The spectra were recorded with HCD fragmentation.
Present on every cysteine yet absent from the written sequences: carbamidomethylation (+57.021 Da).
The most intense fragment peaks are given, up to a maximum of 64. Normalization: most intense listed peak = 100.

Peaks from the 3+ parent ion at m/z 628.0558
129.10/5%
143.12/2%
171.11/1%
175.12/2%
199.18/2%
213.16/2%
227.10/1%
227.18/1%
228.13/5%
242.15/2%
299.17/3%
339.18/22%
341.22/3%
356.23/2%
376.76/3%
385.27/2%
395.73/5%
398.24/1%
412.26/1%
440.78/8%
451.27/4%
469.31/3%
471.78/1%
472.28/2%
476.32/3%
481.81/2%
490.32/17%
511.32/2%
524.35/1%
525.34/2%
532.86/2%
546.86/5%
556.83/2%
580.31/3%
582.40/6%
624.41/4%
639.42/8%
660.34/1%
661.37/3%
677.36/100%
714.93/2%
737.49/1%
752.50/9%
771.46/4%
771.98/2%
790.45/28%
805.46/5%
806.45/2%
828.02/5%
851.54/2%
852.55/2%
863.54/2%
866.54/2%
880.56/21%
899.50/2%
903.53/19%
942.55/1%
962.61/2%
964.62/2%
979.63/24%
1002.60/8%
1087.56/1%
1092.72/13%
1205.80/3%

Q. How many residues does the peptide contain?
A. 16 residues.

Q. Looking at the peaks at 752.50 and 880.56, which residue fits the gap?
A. They sit 128.06 apart, and that matches glutamine (Q) (residue mass 128.06).

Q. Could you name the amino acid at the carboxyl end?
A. Arginine (R).

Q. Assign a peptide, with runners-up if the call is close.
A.
#1 KVQLLGLQVLLPEYLR (confident, 99%)

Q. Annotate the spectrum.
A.
- internal-LG-CO, 143.12
- internal-LG, 171.11
- y1, 175.12
- internal-LL-CO, 199.18
- internal-VL, 213.16
- internal-PE, 227.10
- internal-LL, 227.18
- internal-VQ, 228.13
- internal-QL, 242.15
- internal-GLQ, 299.17
- y5++, 339.18
- internal-VQL, 341.22
- b3, 356.23
- b7++, 376.76
- y6++, 395.73
- internal-GLQV, 398.24
- internal-QLLG, 412.26
- b8++, 440.78
- y3, 451.27
- b4, 469.31
- b9-NH3++, 481.81
- b9++, 490.32
- b10++, 546.86
- y9-H2O++, 556.83
- y4, 580.31
- b5, 582.40
- b6, 639.42
- y5-NH3, 660.34
- y5, 677.36
- b7, 752.50
- y6, 790.45
- b8-NH3, 863.54
- b8, 880.56
- y7, 903.53
- b9-NH3, 962.61
- b9, 979.63
- y8, 1002.60
- b10, 1092.72
- b11, 1205.80

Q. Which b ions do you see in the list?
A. b3, b4, b5, b6, b7, b8, b9, b10 and b11.

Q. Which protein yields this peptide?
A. BMP/retinoic acid-inducible neural-specific protein 2 (BRINP2, Q9C0B6), residues 254 to 269.